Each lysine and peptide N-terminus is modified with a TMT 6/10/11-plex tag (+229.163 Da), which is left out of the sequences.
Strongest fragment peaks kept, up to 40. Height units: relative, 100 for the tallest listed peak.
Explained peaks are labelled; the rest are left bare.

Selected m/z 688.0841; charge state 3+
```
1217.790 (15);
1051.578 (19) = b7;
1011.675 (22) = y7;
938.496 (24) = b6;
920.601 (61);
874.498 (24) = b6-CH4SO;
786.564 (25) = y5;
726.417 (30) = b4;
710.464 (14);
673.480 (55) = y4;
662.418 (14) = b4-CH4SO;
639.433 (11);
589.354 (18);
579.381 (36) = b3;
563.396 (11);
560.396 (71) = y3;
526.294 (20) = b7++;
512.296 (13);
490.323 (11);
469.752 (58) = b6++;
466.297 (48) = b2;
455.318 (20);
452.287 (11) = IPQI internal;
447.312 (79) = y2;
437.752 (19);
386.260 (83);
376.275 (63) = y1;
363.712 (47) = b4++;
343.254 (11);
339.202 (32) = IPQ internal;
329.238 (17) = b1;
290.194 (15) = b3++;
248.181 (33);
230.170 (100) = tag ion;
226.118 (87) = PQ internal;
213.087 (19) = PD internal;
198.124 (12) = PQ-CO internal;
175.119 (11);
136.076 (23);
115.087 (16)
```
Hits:
* VHIM(ox)PDIPQIILAK (near certain, 99%)
Chemical formula: C90[13C]8H166N20[15N]2O23S | Theoretical neutral mass: 2061.2426 Da | Explained intensity: 72% | Backbone bonds with an ion: 11 of 13 | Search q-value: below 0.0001 | Taxon: Equus caballus | Order not fixed by the main ion series: P5-D6, P8-Q9

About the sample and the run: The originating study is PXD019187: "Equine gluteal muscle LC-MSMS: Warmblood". Sample organism: Equus caballus. Experimental condition: strain: Warmblood; material: gluteus medius muscle; mixed groups: myofibrillar myopathy and control horses in one TMT10 set; extract: RIPA buffer protein extract, tryptic peptides. The protease used was trypsin. Which instrument? Q Exactive HF.